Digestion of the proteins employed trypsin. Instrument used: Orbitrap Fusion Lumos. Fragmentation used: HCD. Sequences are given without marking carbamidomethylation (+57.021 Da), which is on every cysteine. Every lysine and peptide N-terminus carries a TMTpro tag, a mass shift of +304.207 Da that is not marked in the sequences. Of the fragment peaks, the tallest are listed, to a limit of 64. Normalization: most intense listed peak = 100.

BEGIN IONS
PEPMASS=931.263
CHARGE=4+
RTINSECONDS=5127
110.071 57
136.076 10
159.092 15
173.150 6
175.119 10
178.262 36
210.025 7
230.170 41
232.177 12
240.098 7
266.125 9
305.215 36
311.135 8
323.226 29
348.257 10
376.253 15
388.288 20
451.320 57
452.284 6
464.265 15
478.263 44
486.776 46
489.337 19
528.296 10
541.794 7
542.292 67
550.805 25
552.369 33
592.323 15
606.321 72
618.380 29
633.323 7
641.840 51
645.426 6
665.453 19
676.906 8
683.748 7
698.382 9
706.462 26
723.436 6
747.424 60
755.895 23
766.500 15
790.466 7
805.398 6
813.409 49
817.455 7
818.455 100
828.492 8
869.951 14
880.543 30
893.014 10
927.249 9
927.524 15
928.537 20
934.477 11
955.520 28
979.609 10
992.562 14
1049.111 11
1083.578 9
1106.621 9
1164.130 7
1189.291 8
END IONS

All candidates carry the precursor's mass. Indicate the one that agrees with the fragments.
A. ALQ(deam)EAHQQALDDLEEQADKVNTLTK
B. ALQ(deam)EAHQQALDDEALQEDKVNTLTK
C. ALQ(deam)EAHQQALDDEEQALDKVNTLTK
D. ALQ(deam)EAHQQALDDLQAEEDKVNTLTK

Answer: D (ALQ(deam)EAHQQALDDLQAEEDKVNTLTK).

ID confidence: confident, 99%
Explained peaks:
| m/z | ion |
|---|---|
| 818.455 | b5 |
| 606.321 | b8^2 |
| 542.292 | b7^2 |
| 747.424 | b4 |
| 451.320 | y1 |
| 110.071 | imm. H |
| 641.840 | b9^2 |
| 813.409 | b12^2 |
| 478.263 | b6^2 |
| 305.215 | tag ion |
| 552.369 | y2 |
| 880.543 | y5 |
| 618.380 | b3 |
| 955.520 | b6 |
| 706.462 | y7^2 |
| 755.895 | b11^2 |
| 928.537 | y11^2 |
| 489.337 | b2 |
| 665.453 | y3 |
| 766.500 | y4 |
| 376.253 | b1 |
| 927.524 | a6 |
| 869.951 | b13^2 |
| 992.562 | y12^2 |
| 1049.111 | y13^2 |
| 348.257 | a1 |
| 979.609 | y6 |
| 893.014 | y10^2 |
| 698.382 | b10^2 |
| 1083.578 | b7 |
| 266.125 | int HQ |
| 1106.621 | y14^2 |
| 828.492 | y9^2 |
| 790.466 | a5 |
| 633.323 | b9-NH3^2 |
| 1164.130 | y15^2 |